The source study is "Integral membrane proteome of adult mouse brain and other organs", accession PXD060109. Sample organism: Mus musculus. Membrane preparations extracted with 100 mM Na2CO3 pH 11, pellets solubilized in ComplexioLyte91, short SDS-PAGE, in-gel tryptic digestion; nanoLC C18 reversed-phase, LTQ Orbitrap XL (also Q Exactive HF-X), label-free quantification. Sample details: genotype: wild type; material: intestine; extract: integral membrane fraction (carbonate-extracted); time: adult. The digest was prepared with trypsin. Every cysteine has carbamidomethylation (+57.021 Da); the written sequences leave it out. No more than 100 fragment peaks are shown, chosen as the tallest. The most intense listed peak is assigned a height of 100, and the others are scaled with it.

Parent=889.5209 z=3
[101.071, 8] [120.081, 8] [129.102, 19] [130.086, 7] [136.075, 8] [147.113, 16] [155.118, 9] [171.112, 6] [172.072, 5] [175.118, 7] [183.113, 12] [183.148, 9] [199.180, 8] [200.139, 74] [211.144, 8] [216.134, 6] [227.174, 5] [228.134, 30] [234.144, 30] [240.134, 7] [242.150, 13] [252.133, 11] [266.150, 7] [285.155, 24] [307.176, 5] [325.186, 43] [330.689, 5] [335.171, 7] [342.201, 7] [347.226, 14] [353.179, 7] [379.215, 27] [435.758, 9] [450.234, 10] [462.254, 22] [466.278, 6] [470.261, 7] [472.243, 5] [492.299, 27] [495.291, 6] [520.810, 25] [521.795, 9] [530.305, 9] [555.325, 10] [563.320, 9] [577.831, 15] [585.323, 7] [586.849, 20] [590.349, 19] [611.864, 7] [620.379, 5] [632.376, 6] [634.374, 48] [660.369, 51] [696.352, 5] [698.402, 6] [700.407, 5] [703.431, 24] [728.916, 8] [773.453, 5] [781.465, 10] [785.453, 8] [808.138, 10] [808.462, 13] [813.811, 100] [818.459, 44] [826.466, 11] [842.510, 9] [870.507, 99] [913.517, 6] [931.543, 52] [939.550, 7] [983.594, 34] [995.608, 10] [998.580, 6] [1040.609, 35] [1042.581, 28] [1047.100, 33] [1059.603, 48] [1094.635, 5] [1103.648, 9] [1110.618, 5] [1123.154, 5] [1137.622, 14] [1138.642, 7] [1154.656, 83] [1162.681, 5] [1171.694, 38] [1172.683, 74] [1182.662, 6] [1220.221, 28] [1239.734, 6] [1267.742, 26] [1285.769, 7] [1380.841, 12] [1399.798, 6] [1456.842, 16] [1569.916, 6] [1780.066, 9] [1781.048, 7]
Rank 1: NLPPGPTPLPIIGNILQLDLKDISK (0.99)
Modified residues: none; Calculated mass: 2665.5418 Da; Matched intensity: 67%; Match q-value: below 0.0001; Neutral mass: 2665.541 Da; Residues whose order the peaks leave open: N1-L2, P6-T7, P8-L9, P10-I11
Annotated peaks: 101.071: immonium Q; 129.102: y1-H2O; 130.086: y1-NH3; 147.113: y1; 171.112: int. IG; 172.072: int. GN; 183.148: int. LP-CO; 199.180: int. II-CO; 200.139: a2; 211.144: int. LP; 216.134: y2-H2O; 227.174: int. II; 228.134: b2; 234.144: y2; 242.150: int. LQ; 252.133: int. PPG; 285.155: int. IGN; 307.176: b3-H2O; 325.186: b3; 342.201: int. LDL; 347.226: y3; 353.179: int. PGPT; 450.234: int. PPGPT; 462.254: y4; 466.278: y8^2; 470.261: int. LQLD; 495.291: int. PIIGN; 521.795: y9-NH3^2; 530.305: y9^2; 563.320: int. PGPTPL; 577.831: y10-H2O^2; 586.849: y10^2; 590.349: y5; 634.374: y11-H2O^2; 700.407: y12^2; 703.431: y6; 728.916: y13^2; 781.465: y22^3; 785.453: y14^2; 813.811: y23^3; 818.459: y7; 931.543: y8; 995.608: y18^2; 1042.581: y9-NH3; 1059.603: y9; 1094.635: y20^2; 1123.154: y21^2; 1154.656: y10-H2O; 1162.681: y22-H2O^2; 1171.694: y22^2; 1172.683: y10; 1220.221: y23^2; 1267.742: b13; 1285.769: y11; 1399.798: y12; 1456.842: y13; 1569.916: y14; 1780.066: y16